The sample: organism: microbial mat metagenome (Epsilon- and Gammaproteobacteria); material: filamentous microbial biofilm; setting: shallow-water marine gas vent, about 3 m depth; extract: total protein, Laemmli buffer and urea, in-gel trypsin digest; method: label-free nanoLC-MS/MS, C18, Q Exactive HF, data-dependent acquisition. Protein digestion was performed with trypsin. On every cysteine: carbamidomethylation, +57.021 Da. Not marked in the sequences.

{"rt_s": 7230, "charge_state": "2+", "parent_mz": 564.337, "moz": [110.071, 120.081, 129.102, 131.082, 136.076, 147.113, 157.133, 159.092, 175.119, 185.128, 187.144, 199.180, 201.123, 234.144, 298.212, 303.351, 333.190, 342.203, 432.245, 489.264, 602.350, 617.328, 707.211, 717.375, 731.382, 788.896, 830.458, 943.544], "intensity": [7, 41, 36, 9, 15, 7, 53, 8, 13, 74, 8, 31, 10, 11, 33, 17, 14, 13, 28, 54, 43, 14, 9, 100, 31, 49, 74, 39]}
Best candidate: LALIDLGPTSK - firm
Modified residues: none
Formula: C51H90N12O16
Theoretical neutral mass: 1126.6598 Da
Bonds covered: 8 of 10
Labelled peaks: 717.375 [y7], 185.128 [b2], 830.458 [y8], 489.264 [y5], 157.133 [a2], 602.350 [y6], 943.544 [y9], 129.102 [y1-H2O], 298.212 [b3], 432.245 [y4], 342.203 [int LID], 234.144 [y2], 147.113 [y1]